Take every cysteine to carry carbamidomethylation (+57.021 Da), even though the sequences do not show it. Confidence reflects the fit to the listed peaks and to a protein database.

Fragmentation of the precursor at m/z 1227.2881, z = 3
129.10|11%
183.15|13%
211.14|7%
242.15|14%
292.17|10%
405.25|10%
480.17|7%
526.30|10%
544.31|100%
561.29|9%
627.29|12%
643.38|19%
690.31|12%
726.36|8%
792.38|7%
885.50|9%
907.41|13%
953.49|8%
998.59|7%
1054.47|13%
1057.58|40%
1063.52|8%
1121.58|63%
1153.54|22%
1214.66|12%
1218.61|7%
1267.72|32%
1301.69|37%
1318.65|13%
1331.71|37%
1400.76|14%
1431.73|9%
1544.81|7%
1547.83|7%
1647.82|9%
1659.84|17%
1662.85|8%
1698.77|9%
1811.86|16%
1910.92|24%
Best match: no reliable match
Neutral mass: 3678.842 Da

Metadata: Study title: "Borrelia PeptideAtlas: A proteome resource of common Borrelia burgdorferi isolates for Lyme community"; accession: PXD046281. The sample is from Borreliella burgdorferi. Sample details: run type: fraction series; strain: B31-5A4; extract: total proteome, high pH reversed-phase fractionation; fraction: fraction 11.